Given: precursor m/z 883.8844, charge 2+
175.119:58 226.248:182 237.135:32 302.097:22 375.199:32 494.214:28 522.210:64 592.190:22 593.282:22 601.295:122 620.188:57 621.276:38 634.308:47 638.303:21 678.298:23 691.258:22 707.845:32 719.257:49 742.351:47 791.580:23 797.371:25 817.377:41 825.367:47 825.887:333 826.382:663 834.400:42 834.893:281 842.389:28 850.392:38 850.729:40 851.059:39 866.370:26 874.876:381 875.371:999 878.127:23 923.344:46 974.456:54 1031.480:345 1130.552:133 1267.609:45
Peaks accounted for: y1 175.119; internal HV 237.135; y3 375.199; y5 601.295; b5-NH3 620.188; y11²⁺ 634.308; b6-H3PO4 638.303; y12²⁺ 707.845; b6-NH3 719.257; y13-H3PO4²⁺ 742.351; prec-H3PO4²⁺ 834.893; b8-H3PO4 842.389; prec-H2O²⁺ 874.876; prec-NH3²⁺ 875.371; b8-NH3 923.344; y8 974.456; y9 1031.480; y10 1130.552; y11 1267.609
Call: QGS[+79.9663]FHVGFPEPEAER
Certainty: very strong, 99%
Mods: phosphorylation on S3 | Elemental formula: C75H108N21O27P | Calculated monoisotopic mass: 1765.7461 Da | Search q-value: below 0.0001 | Protein: At5g47730 (MCA23.5, Q9FIK6) | Protein positions: 288-302

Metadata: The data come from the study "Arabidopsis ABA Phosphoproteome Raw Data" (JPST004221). The sample was sourced from Arabidopsis thaliana. Sample conditions: strain: Col-0; genotype: wild type; material: shoot; treatment: abscisic acid (ABA); dose: 50 µM; time: 90 min; extract: phosphopeptide enrichment (HAMMOC). Enzyme used for proteolysis: trypsin. Instrument: Q Exactive; fragmentation: HCD.